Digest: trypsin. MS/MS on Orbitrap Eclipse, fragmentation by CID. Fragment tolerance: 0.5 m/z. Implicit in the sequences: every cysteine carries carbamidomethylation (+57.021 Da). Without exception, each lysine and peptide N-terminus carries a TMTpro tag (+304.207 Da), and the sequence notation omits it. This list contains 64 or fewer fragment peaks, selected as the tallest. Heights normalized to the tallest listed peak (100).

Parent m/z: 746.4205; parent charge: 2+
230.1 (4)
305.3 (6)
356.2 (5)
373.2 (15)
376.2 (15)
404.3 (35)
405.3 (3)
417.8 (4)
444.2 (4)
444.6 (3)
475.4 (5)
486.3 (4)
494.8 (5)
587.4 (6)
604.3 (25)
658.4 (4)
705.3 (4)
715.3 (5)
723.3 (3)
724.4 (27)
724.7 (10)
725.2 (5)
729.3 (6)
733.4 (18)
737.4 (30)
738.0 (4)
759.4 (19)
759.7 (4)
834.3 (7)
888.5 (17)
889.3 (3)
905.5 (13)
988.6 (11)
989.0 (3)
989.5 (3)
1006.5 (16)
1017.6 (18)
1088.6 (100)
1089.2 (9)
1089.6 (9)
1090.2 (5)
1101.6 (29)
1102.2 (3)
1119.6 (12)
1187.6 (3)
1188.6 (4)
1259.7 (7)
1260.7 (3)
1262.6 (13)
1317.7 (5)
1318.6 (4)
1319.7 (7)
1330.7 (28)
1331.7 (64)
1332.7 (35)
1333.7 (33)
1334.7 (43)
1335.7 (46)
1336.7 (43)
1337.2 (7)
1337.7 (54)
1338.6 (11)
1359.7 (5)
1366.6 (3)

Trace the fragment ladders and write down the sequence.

From precursor m/z 746.4205 and charge 2+, the neutral mass comes to 1490.826 Da.

Reading from the C-terminal end, the y series starts at water plus a proton (19.018):
y? 373.2: +354.2 = unidentified residues
y? 486.3: +113.1 = L/I
y? 587.4: +101.1 = T
y? 658.4: +71.0 = A
y? 759.4: +101.0 = T
y? 888.5: +129.1 = E
y? 1017.6: +129.1 = E
y? 1088.6: +71.0 = A
From the end of the y ladder to the whole peptide (MH+): 403.2 = V with the terminal +304.21

Starting from a proton (1.007), the b series reads from the N-terminus:
b1 404.3: +403.3 = V with the terminal +304.21
b2 475.4: +71.1 = A
b3 604.3: +128.9 = E
b4 733.4: +129.1 = E
b5 834.3: +100.9 = T
b6 905.5: +71.2 = A
b7 1006.5: +101.0 = T
b8 1119.6: +113.1 = L/I
b10 1317.7: +198.1 = possibly P + T, or V + V
Step from the final b ion to the whole peptide (MH+ - H2O): 156.1 = R

What the steps support is VAEETATL[198.1 Da]R; they leave the rest open. Any L could be I.

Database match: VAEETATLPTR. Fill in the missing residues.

The gap of 198.1 is PT, calculated 198.100.
Total: 1490.827 Da calculated, 1490.826 Da from the precursor.

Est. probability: 0.99
Ion assignments: 356.2 y3-NH3, 373.2 y3, 376.2 a1, 404.3 b1, 405.3 b1 M+1, 444.6 y8++, 475.4 b2, 486.3 y4, 587.4 y5, 604.3 b3, 658.4 y6, 715.3 b4-H2O, 733.4 b4, 737.4 precursor-H2O++, 759.4 y7, 834.3 b5, 888.5 y8, 889.3 y8 M+1, 905.5 b6, 988.6 b7-H2O, 1006.5 b7, 1017.6 y9, 1088.6 y10, 1101.6 b8-H2O, 1119.6 b8, 1317.7 b10, 1318.6 b10 M+1